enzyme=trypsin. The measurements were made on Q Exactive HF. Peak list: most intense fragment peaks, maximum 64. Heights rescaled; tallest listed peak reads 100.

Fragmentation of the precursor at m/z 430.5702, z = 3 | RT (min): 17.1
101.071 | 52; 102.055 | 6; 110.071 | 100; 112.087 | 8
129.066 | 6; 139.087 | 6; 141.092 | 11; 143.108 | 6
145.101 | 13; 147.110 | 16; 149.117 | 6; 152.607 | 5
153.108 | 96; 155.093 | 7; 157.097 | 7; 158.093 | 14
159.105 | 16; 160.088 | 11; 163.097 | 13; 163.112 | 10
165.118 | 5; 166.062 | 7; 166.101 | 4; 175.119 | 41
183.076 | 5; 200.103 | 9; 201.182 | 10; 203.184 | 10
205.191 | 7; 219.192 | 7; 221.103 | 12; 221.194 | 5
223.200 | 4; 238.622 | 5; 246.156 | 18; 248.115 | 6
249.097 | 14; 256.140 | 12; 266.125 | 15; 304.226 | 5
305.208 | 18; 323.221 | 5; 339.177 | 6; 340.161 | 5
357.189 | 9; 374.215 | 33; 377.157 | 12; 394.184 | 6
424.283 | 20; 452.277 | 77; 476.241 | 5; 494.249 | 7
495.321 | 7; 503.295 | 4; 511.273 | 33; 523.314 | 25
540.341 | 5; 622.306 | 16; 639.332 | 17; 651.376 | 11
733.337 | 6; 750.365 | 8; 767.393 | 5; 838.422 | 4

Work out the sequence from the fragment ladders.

Precursor m/z 430.5702 at 3+ works out to 1288.689 Da neutral mass.

The y ions, taken from the C-terminus, build up from water plus a proton (19.018):
y1 175.119: +156.101 = R
y2 246.156: +71.037 = A
y3 374.215: +128.059 = Q
y4 511.273: +137.058 = H
y5 639.332: +128.059 = Q
y6 767.393: +128.061 = Q
y7 838.422: +71.029 = A
MH+ - last y ion: 451.27 = F with the terminal +304.21

b-ion series, N-terminus onward, starting at 1.007 (a proton):
b1 452.277: +451.270 = F with the terminal +304.21
b2 523.314: +71.037 = A
b3 651.376: +128.062 = Q

The spectrum is assigned to [+304.2054]-FAQQHQAR, calculated mass 1288.694 Da.

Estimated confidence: near certain
Explained peaks: immonium H (110.07), b1 (452.28), immonium Q (101.07), y1 (175.12), y4 (511.27), y3 (374.22), b2 (523.31), a1 (424.28), y2 (246.16), y5 (639.33), y5-17 (622.31), internal QH (266.13), y1-17 (158.09), y4(2+) (256.14), b3 (651.38), y3-17 (357.19), internal AQ (200.10), immonium R-17 (112.09), y6-17 (750.37), a2 (495.32), y4-17 (494.25), internal QQH (394.18), y6 (767.39), y7 (838.42)